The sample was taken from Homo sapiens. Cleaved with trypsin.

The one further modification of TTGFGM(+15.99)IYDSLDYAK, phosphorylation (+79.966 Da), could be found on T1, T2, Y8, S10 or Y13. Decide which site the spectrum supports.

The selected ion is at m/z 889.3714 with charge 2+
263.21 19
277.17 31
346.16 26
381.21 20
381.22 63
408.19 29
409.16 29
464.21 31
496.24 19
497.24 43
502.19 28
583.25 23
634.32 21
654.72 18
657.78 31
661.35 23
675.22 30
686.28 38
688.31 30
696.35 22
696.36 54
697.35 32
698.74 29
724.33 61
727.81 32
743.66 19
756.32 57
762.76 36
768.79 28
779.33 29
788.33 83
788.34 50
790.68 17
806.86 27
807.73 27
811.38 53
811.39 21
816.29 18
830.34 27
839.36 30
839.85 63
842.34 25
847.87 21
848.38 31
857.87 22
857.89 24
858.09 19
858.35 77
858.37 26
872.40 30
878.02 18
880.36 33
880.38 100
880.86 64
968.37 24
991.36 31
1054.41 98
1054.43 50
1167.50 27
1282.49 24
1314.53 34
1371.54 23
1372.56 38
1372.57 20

Y8 fits y6 at 696.35 and y7 at 811.38; the alternative, S10, fails to. It is Y8, and not Y13, that fits y3 at 381.22, y7 at 811.38 and b11 at 1282.49. b7 at 724.33, y13²⁺ at 788.33 and y8 at 1054.41 will fit Y8 but will not fit T2. The modification is placed on Y8, which gives TTGFGM(+15.99)IY(+79.97)DSLDYAK.

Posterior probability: 0.99
Peak assignments: 381.22 [y3]; 496.24 [y4]; 696.35 [y6]; 811.38 [y7]; 1054.41 [y8]; 1167.50 [y9]; 1314.53 [y10]; 657.78 [y10²⁺]; 1371.54 [y11]; 686.28 [y11²⁺]; 788.33 [y13²⁺]; 464.21 [b5]; 724.33 [b7]; 1282.49 [b11]; 756.32 [y13-CH4SO²⁺]; 779.33 [y13-H2O²⁺]; 830.34 [y14-NH3²⁺]; 880.36 [p-H2O²⁺]; 880.86 [p-NH3²⁺]; 409.16 [internal-GFGM(+15.99)]